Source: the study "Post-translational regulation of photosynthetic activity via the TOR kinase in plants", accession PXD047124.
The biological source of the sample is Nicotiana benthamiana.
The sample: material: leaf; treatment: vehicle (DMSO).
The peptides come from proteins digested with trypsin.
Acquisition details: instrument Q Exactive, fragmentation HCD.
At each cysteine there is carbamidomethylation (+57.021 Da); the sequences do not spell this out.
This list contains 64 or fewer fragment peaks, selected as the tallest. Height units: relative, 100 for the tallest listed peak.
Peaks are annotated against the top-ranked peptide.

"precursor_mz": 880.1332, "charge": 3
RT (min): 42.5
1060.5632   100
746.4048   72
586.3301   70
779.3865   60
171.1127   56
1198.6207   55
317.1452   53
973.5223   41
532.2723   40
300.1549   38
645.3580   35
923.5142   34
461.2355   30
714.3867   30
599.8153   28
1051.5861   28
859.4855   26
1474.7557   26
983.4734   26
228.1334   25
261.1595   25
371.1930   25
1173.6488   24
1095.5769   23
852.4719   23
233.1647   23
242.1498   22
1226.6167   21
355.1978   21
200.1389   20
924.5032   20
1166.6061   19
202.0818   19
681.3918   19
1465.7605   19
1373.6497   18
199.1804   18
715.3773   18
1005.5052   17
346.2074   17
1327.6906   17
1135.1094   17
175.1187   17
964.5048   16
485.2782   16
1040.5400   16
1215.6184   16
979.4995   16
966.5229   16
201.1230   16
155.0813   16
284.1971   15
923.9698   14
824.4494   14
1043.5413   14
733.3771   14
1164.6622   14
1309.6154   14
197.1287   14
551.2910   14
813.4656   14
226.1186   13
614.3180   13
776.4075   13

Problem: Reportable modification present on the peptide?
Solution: No, none to report.

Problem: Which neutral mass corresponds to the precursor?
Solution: It comes to 2637.378 Da, via (m/z − 1.00728) × 3.

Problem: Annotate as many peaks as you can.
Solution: y3 (346.2074); y4 (461.2355); y5 (532.2723); y6 (645.3580); y7 (746.4048); y8 (859.4855); y9 (973.5223); y10 (1060.5632); y11 (1173.6488); y14 (1474.7557); b2 (171.1127); b3 (300.1549); b4 (371.1930); b8 (824.4494); b9 (923.5142); b10 (1051.5861); b11 (1164.6622); b14 (1465.7605); b14(2+) (733.3771); y10-17 (1043.5413); internal-VQ-28 (200.1389); internal-IS (201.1230); internal-SN (202.0818); internal-VQ (228.1334); internal-QL (242.1498); internal-PEK (355.1978); internal-PEKVVQ (681.3918)

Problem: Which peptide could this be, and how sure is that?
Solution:
1. AVEAPEKVVQLGDEISNLTLADAQK (0.99)

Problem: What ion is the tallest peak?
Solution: m/z 1060.5632 is identified as y10, representing the last 10 residues (SNLTLADAQK), charge 1+.